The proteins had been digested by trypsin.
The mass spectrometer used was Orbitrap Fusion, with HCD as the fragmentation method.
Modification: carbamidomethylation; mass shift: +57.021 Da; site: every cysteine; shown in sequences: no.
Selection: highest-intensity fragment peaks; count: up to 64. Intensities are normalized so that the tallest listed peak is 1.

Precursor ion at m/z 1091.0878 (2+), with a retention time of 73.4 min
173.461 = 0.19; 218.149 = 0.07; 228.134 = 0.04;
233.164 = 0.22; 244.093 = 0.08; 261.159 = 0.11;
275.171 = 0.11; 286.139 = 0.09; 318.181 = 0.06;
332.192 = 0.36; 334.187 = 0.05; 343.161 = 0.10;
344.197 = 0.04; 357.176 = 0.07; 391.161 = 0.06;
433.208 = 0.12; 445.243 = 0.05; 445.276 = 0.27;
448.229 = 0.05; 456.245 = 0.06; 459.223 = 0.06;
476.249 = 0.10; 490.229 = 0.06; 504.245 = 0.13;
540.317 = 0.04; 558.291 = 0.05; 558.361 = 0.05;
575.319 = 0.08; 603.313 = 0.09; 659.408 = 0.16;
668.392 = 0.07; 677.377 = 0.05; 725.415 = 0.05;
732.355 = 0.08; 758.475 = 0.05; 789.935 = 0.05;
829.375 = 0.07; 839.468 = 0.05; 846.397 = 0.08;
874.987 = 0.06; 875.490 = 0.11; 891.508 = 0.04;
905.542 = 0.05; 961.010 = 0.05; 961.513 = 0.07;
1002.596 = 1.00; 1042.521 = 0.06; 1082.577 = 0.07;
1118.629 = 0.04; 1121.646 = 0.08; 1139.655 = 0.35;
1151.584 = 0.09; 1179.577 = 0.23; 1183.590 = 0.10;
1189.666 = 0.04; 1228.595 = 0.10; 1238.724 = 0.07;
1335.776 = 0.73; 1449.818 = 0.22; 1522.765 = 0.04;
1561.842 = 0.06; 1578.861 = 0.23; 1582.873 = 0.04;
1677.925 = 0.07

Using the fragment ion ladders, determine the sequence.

The precursor at m/z 1091.0878 with charge 2+ has a neutral mass of 2180.161 Da.

The y-ion series, read from the C-terminus, with a start of 19.018 (water plus a proton):
y2 218.149: +199.131 = tentatively A + K, order unknown
y3 275.171: +57.022 = G
y4 332.192: +57.021 = G
y5 445.276: +113.084 = L/I
y6 558.361: +113.085 = L/I
y7 659.408: +101.047 = T
y8 758.475: +99.067 = V
y9 905.542: +147.067 = F
y10 1002.596: +97.054 = P
y11 1139.655: +137.059 = H
y12 1238.724: +99.069 = V
y13 1335.776: +97.052 = P
y14 1449.818: +114.042 = N
y15 1578.861: +129.043 = E
y16 1677.925: +99.064 = V
Subtracting the last y ion from MH+: 503.24 = an unassigned stretch

Series: b; read from: N-terminus; start: a proton (1.007):
b2 261.159: +260.152 = tentatively F + L/I, order unknown
b3 318.181: +57.022 = G
b4 433.208: +115.027 = D
b5 504.245: +71.037 = A
b6 603.313: +99.068 = V
b7 732.355: +129.042 = E
b8 846.397: +114.042 = N
b10 1042.521: +196.124 = tentatively P + V, order unknown
b11 1179.577: +137.056 = H
b ion 1522.765: +343.188 = an unassigned stretch

Combined: {260.152}GDAVENPVHPFVTLLGG{199.131}. These steps give only the mass of each gap. L is written for L/I.

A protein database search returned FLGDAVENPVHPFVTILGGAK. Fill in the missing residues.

260.152 Da is FL, whose residues add up to 260.152.
199.131 Da is AK, whose residues add up to 199.132.
Total: 2180.163 Da calculated, 2180.161 Da from the precursor.

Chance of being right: 99%
Assignments:
218.149 y2
228.134 internal-LGG
233.164 a2
244.093 internal-EN
261.159 b2
275.171 y3
286.139 internal-LGD
318.181 b3
332.192 y4
334.187 internal-PVH
343.161 internal-VEN
344.197 internal-PFV
357.176 internal-LGDA
433.208 b4
445.243 internal-PFVT
445.276 y5
448.229 internal-NPVH
476.249 a5
504.245 b5
558.361 y6
575.319 a6
603.313 b6
659.408 y7
668.392 y13^2
677.377 internal-PVHPFV
725.415 y14^2
732.355 b7
758.475 y8
789.935 y15^2
829.375 b8-NH3
839.468 y16^2
846.397 b8
874.987 y17^2
875.490 y17^2 iso1
905.542 y9
961.010 y19^2
961.513 y19^2 iso1
1002.596 y10
1042.521 b10
1082.577 p-NH3^2
1121.646 y11-H2O
1139.655 y11
1151.584 a11
1179.577 b11
1238.724 y12
1335.776 y13
1449.818 y14
1522.765 b14
1561.842 y15-NH3
1578.861 y15
1677.925 y16